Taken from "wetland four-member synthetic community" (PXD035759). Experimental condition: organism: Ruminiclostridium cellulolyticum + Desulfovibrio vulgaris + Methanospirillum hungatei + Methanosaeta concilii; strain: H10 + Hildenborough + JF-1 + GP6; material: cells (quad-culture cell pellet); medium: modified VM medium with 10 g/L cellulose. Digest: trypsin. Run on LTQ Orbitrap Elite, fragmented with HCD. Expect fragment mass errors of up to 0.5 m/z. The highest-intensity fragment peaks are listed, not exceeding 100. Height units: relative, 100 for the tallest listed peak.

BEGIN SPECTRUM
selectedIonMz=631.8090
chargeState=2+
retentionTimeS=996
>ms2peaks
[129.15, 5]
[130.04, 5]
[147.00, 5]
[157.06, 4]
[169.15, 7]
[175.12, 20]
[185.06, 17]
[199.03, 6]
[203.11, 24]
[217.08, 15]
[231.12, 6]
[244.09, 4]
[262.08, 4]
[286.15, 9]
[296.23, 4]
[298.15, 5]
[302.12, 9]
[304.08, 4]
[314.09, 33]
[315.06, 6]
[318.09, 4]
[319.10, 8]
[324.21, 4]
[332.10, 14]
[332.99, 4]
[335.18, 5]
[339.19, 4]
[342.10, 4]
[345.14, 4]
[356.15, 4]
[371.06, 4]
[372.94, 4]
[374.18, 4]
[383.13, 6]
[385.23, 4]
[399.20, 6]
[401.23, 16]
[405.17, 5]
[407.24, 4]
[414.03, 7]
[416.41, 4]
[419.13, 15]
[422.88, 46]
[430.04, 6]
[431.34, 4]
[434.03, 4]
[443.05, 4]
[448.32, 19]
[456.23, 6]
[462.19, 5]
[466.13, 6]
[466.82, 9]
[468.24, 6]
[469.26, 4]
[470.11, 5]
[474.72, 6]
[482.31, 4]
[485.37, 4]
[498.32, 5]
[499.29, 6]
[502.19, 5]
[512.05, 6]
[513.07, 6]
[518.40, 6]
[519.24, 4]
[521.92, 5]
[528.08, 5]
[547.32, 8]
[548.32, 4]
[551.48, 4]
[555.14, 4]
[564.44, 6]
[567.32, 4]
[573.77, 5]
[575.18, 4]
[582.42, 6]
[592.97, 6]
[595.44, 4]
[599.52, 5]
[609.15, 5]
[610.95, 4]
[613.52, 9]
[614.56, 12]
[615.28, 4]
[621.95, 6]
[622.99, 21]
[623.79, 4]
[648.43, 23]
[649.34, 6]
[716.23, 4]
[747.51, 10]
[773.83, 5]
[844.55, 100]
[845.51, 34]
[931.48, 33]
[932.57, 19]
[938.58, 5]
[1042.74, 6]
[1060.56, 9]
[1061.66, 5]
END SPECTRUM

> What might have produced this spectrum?
DSESPVTVETAK
Est. probability: 99%

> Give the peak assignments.
129.15,y1-H2O
175.12,a2
185.06,b2-H2O
203.11,b2
302.12,y3-NH3
304.08,a3
314.09,b3-H2O
332.10,b3
401.23,b4-H2O
419.13,b4
422.88,y8²⁺
448.32,y4
547.32,y5
548.32,y5 13C
615.28,b6
622.99,prec-H2O²⁺
648.43,y6
649.34,y6 13C
716.23,b7
747.51,y7
844.55,y8
845.51,y8 13C
931.48,y9
932.57,y9 13C
1060.56,y10
1061.66,y10 13C

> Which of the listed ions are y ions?
y4, y5, y6, y7, y8, y9 and y10.